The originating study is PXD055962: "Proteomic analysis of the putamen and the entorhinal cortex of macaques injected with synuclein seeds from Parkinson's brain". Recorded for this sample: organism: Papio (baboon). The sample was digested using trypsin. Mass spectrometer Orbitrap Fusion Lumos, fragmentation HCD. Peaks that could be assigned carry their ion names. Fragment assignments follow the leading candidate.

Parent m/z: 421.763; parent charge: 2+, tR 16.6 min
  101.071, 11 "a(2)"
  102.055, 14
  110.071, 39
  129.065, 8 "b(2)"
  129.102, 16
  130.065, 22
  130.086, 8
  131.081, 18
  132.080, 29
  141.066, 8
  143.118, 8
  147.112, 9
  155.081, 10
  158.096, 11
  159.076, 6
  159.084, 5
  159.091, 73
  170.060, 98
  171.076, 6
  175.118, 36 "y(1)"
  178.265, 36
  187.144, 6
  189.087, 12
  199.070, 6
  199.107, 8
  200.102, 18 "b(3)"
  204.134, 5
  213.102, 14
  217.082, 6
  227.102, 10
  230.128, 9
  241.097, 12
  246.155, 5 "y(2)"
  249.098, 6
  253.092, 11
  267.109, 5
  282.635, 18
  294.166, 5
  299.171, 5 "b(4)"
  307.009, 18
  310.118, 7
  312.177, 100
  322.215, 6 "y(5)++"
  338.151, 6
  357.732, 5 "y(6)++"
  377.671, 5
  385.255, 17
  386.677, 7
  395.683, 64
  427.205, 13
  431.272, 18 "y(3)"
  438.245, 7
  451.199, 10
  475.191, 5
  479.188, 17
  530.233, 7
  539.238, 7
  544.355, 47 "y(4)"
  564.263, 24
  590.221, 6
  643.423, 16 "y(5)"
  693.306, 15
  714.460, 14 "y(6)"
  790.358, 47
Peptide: GAAVIK(+57.02)AR
Reliability: probable
Modified residues: carbamidomethylation on K6; Intensity explained: 17%; Bonds covered: 6 of 7; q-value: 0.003